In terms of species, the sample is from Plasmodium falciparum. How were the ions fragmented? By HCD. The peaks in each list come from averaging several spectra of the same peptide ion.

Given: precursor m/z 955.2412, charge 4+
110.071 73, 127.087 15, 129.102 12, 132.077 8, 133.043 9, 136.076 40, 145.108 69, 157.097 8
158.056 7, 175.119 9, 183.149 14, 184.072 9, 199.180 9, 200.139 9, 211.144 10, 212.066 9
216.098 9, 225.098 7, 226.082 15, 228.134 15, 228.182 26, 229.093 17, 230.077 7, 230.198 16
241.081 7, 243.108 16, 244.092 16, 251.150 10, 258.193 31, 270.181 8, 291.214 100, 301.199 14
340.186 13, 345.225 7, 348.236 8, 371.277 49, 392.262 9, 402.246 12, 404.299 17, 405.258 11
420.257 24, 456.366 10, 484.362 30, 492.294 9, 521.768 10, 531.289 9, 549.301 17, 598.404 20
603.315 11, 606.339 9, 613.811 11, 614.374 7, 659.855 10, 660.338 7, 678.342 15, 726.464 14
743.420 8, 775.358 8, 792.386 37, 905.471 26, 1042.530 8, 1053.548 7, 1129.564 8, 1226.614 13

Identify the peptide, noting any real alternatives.
[+144.1021]-ILINQC[+57.0215]QDSFENNLK[+144.1021]PIEFPSHLNEEEK[+144.1021] 99%

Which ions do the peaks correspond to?
* 291.214 = y1
* 420.257 = y2
* 549.301 = y3
* 678.342 = y4
* 792.386 = y5
* 905.471 = y6
* 1042.530 = y7
* 521.768 = y7++
* 1226.614 = y9
* 613.811 = y9++
* 258.193 = b1
* 371.277 = b2
* 484.362 = b3
* 598.404 = b4
* 726.464 = b5
* 1053.548 = b15++
* 402.246 = y2-H2O
* 531.289 = y3-H2O
* 660.338 = y4-H2O
* 775.358 = y5-NH3
* 230.198 = a1
* 456.366 = a3
* 183.149 = int(PI-CO)
* 200.139 = int(IN-CO)
* 211.144 = int(PI)
* 216.098 = int(QD-CO)
* 225.098 = int(SH)
* 228.134 = int(IN)
* 229.093 = int(NN)
* 243.108 = int(NQ)
* 244.092 = int(QD)
* 251.150 = int(HL)
* 340.186 = int(PIE)
* 614.374 = int(NNLK[+144.1021])
* 110.071 = immonium H
* 133.043 = immonium C(cam)
* 145.108 = whole tag

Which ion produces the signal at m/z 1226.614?
That peak, m/z 1226.614, is y9: the last 9 residues (PSHLNEEEK), charge 1+.

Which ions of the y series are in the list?
y1, y2, y3, y4, y5, y6, y7 and y9.